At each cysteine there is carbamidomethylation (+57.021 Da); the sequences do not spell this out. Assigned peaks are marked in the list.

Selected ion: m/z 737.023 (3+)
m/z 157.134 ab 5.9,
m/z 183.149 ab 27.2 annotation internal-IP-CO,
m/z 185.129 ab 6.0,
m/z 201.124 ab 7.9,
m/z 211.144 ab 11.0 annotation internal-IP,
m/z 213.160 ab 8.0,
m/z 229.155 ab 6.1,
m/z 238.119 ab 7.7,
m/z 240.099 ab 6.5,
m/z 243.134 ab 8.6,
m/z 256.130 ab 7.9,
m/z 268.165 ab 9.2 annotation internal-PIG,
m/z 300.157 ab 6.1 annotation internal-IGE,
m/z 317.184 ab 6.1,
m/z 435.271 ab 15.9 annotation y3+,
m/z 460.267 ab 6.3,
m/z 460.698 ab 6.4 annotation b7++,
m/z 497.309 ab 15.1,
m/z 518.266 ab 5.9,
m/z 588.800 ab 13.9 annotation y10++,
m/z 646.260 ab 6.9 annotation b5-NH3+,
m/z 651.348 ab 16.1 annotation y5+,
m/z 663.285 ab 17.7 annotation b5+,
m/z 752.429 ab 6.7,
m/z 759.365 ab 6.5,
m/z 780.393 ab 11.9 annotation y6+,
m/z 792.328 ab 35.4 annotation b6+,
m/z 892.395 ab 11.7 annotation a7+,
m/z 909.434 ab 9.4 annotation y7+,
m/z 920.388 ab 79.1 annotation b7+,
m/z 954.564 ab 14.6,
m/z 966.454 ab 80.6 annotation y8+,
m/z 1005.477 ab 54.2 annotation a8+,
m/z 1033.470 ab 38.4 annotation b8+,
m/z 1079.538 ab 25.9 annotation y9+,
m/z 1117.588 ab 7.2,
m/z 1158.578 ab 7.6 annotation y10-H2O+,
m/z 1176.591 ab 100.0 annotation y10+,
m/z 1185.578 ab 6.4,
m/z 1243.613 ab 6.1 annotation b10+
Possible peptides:
1. NNRYDEQIPIGEETDRIF [high, 99%]
Chemical formula: C95H145N27O34; Monoisotopic mass: 2208.0447 Da; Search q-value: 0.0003; From protein: Chromo domain-containing protein (cec-7, Q9XWW0); Observed mass: 2208.047 Da; Order not fixed by the main ion series: N1-D5, T14-D15, R16-F18

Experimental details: Sample species: Caenorhabditis elegans. Recorded for this sample: strain: syp-4::ha(ie29); gfp::cosa-1(meIs8); genotype: HA-tagged SYP-4, GFP-tagged COSA-1; material: meiotic nuclei from germline; time: young adult (48 hours after L1); medium: peptone-enriched nematode growth medium with E. coli OP50; treatment: bait: anti-HA antibody (SYP-4::HA); extract: anti-HA immunoprecipitation, in-gel digestion. For digestion, chymotrypsin was used.